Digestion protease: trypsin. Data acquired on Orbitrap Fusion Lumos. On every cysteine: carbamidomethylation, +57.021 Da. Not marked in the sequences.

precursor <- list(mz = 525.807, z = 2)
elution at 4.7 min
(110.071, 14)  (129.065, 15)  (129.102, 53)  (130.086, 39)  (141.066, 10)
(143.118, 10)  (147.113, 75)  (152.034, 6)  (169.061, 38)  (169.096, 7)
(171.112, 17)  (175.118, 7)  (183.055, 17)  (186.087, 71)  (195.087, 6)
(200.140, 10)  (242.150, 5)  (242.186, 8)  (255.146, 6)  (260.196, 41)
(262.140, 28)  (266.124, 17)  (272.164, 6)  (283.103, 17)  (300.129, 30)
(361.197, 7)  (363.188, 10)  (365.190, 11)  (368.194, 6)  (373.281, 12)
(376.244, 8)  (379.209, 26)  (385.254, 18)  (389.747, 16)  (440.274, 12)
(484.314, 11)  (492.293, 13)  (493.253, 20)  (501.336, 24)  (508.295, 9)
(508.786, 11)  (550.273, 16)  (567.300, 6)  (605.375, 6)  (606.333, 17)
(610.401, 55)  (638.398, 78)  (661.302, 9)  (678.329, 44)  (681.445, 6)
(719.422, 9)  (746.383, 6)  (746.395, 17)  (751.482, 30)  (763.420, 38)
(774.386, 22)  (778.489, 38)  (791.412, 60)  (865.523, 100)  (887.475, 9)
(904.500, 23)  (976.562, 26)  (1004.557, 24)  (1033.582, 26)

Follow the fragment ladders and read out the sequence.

Taking the precursor at m/z 525.807 with its charge of 2+, we get a neutral mass of 1049.599 Da.

In the y series, reading runs from the C-terminus and begins at water plus a proton (19.018):
y1 147.113: +128.095 = K
y2 260.196: +113.083 = L/I
y3 373.281: +113.085 = L/I
y4 501.336: +128.055 = Q
y5 638.398: +137.062 = H
y6 751.482: +113.084 = L/I
y7 865.523: +114.041 = N
Gap from the last y ion to MH+: 185.08 = a gap that fits A + N, or G + Q (order open)

b ladder, read from the N-terminal end, beginning with a proton (1.007):
b2 186.087: +185.080 = a gap that fits A + N, or G + Q (order open)
b3 300.129: +114.042 = N
b5 550.273: +250.144 = a gap that fits H + L/I (order open)
b6 678.329: +128.056 = Q
b7 791.412: +113.083 = L/I
b8 904.500: +113.088 = L/I
Gap between the last b ion and the whole peptide (MH+, less water): 128.10 = K

These steps get as far as {185.080}NLHQLLK, leaving the gaps open. Read L as L or I.

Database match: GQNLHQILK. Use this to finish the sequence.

GQ accounts for the 185.080 gap (calc. 185.080).
Peptide mass: 1049.598 Da (calculated).

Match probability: 0.99
Peak identities: imm(H) (110.071), y1-H2O (129.102), y1-NH3 (130.086), y1 (147.113), b2-NH3 (169.061), b2 (186.087), internal QI (242.150), y2-H2O (242.186), y2 (260.196), internal HQ (266.124), b3-NH3 (283.103), b3 (300.129), internal NLH (365.190), y3 (373.281), y6++ (376.244), internal LHQ (379.209), y4-NH3 (484.314), internal LHQI (492.293), internal QNLH (493.253), y4 (501.336), b5 (550.273), y5 (638.398), b6-NH3 (661.302), b6 (678.329), y6 (751.482), a7 (763.420), b7-NH3 (774.386), b7 (791.412), y7 (865.523), b8-NH3 (887.475), b8 (904.500), y8-NH3 (976.562)